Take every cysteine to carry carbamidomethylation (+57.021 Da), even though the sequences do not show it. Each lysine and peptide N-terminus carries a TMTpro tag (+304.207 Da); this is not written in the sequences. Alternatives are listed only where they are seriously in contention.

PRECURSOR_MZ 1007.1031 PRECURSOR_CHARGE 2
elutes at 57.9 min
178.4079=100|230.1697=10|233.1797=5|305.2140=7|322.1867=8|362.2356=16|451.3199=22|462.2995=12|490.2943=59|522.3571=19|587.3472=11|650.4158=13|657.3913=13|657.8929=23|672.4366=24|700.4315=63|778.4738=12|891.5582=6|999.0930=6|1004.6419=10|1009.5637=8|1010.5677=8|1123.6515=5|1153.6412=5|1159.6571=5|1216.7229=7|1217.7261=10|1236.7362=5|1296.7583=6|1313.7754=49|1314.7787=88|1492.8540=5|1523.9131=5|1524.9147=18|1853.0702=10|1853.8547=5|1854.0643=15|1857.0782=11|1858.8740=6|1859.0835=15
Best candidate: GQPLPPDLLQQAK, near certain, 99%
Calculated monoisotopic mass: 2012.1916 Da
Intensity explained: 53%
Bonds covered: 11 of 12
Organism: Homo sapiens
Residues the ladder does not order: P6-D7
Assigned peaks:
whole tag: 305.2140
b1: 362.2356
y1: 451.3199
a2: 462.2995
b2: 490.2943
y2: 522.3571
b3: 587.3472
y3: 650.4158
y9++: 657.3913
a4: 672.4366
b4: 700.4315
y4: 778.4738
y5: 891.5582
y6: 1004.6419
b7: 1009.5637
b7 isotope: 1010.5677
y8: 1216.7229
b9-H2O: 1217.7261
y9-NH3: 1296.7583
y9: 1313.7754
y11: 1523.9131

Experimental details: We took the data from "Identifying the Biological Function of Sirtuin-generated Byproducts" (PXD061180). Sample organism: Homo sapiens. Sample details: strain: HCT116; material: cell lysate; extract: soluble fraction after 48-58 °C heat gradient; multiplexed treatments: water control, O-acetyl-ADP-ribose, ADP-ribose, nicotinamide, NAD, AMP (1 mM each). Protease used: trypsin. The mass spectrometer used was Orbitrap Fusion Lumos, with HCD as the fragmentation method.